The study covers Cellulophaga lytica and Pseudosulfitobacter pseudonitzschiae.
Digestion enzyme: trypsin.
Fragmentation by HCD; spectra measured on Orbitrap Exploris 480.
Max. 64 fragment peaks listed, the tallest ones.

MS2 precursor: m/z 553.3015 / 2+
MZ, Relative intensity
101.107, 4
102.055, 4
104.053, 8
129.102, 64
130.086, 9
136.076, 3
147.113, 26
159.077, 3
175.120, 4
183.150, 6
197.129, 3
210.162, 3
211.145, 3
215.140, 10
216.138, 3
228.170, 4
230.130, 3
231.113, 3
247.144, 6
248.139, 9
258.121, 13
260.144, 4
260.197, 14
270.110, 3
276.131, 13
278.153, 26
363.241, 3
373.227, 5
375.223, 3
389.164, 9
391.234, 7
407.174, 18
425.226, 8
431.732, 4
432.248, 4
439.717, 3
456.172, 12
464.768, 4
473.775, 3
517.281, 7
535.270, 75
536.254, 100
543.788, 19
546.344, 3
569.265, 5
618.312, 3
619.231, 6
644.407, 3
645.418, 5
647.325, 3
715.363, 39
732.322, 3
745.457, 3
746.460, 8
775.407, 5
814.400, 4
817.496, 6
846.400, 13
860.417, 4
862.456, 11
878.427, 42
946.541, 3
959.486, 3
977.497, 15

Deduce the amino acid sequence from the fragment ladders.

The precursor appears at m/z 553.3015 with charge 2+; its neutral mass is 1104.588 Da.

y series read C-terminus first; origin at water plus a proton (19.018):
y1 147.113: +128.095 = K
y2 260.197: +113.084 = L/I
y3 375.223: +115.026 = D
y5 618.312: +243.089 = a gap (could be D + Q, or E + N, or G + W, in either order)
y6 715.363: +97.051 = P
y7 878.427: +163.064 = Y
y8 977.497: +99.070 = V
Between the last y ion and the whole peptide (MH+): 128.10 = K

b series read N-terminus first; origin at a proton (1.007):
b2 228.170: +227.163 = a gap (could be K + V, in either order)
b3 391.234: +163.064 = Y
b? 846.400: +455.166 = an open gap
b? 959.486: +113.086 = L/I
From: last b ion; to: whole peptide (MH+ - H2O); difference: 128.10 = K

The steps fix KVYP[243.089]DLK, where a mass stands for residues that they leave open. I and L are not distinguished.

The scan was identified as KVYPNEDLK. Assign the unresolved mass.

Gap 243.089 -> NE (243.086)
Total: 1104.582 Da calculated, 1104.588 Da from the precursor.

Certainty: very high
Peak annotations: 101.107: a1 | 102.055: imm E | 129.102: y1-H2O | 130.086: y1-NH3 | 136.076: imm Y | 147.113: y1 | 210.162: b2-H2O | 211.145: b2-NH3 | 228.170: b2 | 260.197: y2 | 363.241: a3 | 373.227: b3-H2O | 375.223: y3 | 391.234: b3 | 439.717: y7++ | 456.172: internal PNED | 618.312: y5 | 715.363: y6 | 846.400: b7 | 860.417: y7-H2O | 878.427: y7 | 959.486: b8 | 977.497: y8